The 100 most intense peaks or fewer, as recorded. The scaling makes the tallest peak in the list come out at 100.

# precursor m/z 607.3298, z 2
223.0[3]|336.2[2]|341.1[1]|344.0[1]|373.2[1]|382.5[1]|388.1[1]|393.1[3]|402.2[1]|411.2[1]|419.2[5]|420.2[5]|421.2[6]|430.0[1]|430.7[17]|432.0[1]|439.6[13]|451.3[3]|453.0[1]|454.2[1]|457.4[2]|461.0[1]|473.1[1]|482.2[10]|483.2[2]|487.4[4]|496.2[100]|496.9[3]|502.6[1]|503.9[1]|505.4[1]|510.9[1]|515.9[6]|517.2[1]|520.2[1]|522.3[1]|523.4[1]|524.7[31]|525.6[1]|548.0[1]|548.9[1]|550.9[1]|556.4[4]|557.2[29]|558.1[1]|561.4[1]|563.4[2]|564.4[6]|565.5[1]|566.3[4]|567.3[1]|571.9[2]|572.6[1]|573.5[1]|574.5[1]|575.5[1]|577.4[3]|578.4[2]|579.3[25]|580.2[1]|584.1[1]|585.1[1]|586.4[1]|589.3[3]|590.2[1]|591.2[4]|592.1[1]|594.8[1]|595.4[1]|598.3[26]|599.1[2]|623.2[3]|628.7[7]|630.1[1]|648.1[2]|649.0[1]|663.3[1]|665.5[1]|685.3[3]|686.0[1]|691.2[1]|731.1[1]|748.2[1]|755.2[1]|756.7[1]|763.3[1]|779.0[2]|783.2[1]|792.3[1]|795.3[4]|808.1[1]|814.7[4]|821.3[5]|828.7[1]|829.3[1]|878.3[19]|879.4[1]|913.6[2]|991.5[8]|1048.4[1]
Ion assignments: 223.0 y2, 393.1 y4, 591.2 y6, 795.3 y8, 419.2 b1, 566.3 b2, 623.2 b3, 821.3 b5, 878.3 b6, 991.5 b7, 598.3 precursor-H2O++, 567.3 b2 M+1, 592.1 y6 M+1, 879.4 b6 M+1
Shortlist:
#1 (+304.21)-NFGPTGIGF (0.99)
Modified residues: a TMTpro tag on the N-terminus
Chemical formula: C51[13C]7H85N11[15N]2O15
Calculated mass: 1212.6464 Da
Mass error: -1.1 ppm
Matched intensity: 19%
Bond coverage: 6 of 8

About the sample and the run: Derived from Homo sapiens. The study asks how extracellular matrix remodelling in heart failure changes the RNA-binding protein hnRNPC, its localisation to the sarcomeric Z-disk, and alternative splicing. The proteomics part uses hnRNPC immunoprecipitation and TMT-labelled quantitative proteomics. Cleaved with trypsin. For these measurements the instrument was Orbitrap Fusion Lumos and fragmentation was done by CID. MS2 resolution: low (0.5 m/z tolerance).